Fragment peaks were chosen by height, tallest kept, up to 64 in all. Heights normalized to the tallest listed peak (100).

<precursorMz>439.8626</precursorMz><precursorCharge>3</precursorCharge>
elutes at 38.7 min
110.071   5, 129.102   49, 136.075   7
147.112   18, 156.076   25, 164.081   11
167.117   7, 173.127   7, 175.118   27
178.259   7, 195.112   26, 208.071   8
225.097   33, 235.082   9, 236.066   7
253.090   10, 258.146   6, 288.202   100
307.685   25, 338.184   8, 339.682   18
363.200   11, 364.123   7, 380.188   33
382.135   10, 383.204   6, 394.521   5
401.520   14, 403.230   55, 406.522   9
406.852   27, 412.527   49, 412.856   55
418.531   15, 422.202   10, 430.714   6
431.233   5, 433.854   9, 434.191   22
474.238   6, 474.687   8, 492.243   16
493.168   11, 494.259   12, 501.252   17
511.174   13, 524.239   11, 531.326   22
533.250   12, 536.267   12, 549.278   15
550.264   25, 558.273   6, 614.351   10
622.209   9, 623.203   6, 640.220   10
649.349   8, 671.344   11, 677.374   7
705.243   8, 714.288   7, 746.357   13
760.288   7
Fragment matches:
ion	m/z
imm H	110.071
y1	175.118
a2	225.097
b2-H2O	235.082
b2-NH3	236.066
b2	253.090
y2	288.202
y5-CH4SO(2+)	307.685
y5(2+)	339.682
b3-H2O	364.123
b3	382.135
y9(3+)	401.520
y3	403.230
prec-CH4SO(3+)	418.531
prec-H2O(3+)	433.854
prec-NH3(3+)	434.191
b4-H2O	493.168
b4	511.174
y8-H2O(2+)	524.239
y4	531.326
y8(2+)	533.250
b5-H2O	622.209
b5-NH3	623.203
b5	640.220
Top candidate: N(+0.98)HEEEM(+15.99)KDLR, very strong
PTMs: deamidation on N1 and oxidation on M6; Backbone bonds with an ion: 9 of 9; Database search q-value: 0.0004

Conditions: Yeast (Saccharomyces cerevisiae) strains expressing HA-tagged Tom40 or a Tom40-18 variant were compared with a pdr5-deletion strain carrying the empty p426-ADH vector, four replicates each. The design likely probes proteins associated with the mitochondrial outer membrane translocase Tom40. Experimental condition: organism: Saccharomyces cerevisiae. Enzyme: trypsin. The fragments were produced by HCD.